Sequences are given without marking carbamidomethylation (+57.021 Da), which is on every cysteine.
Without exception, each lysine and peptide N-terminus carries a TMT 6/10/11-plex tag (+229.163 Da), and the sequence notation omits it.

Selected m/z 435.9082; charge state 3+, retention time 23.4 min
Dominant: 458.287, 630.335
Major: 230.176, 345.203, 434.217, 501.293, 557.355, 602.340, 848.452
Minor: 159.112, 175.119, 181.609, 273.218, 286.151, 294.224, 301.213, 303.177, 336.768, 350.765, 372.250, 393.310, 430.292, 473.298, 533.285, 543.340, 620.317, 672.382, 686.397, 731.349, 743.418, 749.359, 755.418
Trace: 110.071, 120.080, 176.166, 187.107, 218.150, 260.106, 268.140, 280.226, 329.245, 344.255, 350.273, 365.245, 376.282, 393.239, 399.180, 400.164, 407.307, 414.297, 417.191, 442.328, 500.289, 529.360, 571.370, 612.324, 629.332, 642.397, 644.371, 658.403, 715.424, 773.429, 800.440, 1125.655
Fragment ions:
* 159.112 = SV-28 internal
* 175.119 = y(1)
* 187.107 = SV internal
* 260.106 = MQ internal
* 286.151 = y(2)-17
* 303.177 = y(2)
* 417.191 = y(3)-17
* 434.217 = y(3)
* 533.285 = y(4)
* 620.317 = y(5)
* 686.397 = b(4)
* 731.349 = y(6)-18
* 749.359 = y(6)
* 755.418 = b(5)-18
* 773.429 = b(5)
Sequence: DLVESVMQR
Estimated probability: 99%
Also possible: none
Calculated mass: 1304.6961 Da | Cleavages seen: 6 of 8 | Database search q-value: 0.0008 | Protein's organism: Escherichia coli | Observed mass: 1304.703 Da | Order not fixed by the main ion series: D1-V3

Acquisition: This one is from Escherichia coli. Conditions of this sample: strain: DH5-alpha; material: cell lysate digest; medium: LB broth. Protein digestion was performed with trypsin. Note that the data were acquired on Orbitrap Fusion with HCD fragmentation.